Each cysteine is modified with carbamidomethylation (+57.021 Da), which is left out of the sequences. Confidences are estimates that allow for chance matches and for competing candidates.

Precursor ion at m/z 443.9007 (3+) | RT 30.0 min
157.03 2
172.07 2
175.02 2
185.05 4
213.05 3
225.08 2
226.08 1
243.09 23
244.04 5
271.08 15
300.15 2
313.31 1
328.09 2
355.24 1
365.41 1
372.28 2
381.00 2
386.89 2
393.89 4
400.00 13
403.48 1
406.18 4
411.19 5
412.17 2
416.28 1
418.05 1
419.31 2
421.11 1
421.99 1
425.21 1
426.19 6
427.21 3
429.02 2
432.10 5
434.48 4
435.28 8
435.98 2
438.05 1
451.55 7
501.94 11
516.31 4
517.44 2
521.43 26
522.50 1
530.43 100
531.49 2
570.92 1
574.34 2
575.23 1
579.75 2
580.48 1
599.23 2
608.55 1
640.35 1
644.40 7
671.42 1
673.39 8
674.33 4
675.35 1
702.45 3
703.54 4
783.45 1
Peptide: GGGVGTN[Deamidated]GSTLRPR
Probability correct: 0.90
Modifications: deamidation on N7 | Chemical formula: C53H92N20O20 | Monoisotopic mass: 1328.6797 Da | Intensity explained: 51% | Backbone bonds with an ion: 5 of 13 | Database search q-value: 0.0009 | Protein match: Ribonucleoside-diphosphate reductase (HNR31_000198, A0A7W0BYH5) | Position in protein: 215-228
Explained peaks:
  393.89 y7++
  501.94 y9++
  530.43 y10++
  172.07 b3
  271.08 b4
  328.09 b5
  429.02 b6
  400.00 y12-H2O+++
  243.09 a4

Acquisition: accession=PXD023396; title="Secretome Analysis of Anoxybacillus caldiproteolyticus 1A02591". The sample originates from Thermaerobacillus caldiproteolyticus. Recorded for this sample: strain: 1A02591; material: culture supernatant (secretome); medium: casein medium (0.3% casein, 0.2% yeast extract, artificial seawater, pH 7.5); time: 12 h growth at 55°C; extract: TCA/acetone precipitated proteins, trypsin digest; genome: JAEILW000000000. Peptides were generated by digestion with trypsin. The peptide ions were fragmented by CID; the mass spectrometer was LTQ Orbitrap Elite. Expect fragment mass errors of up to 0.5 m/z.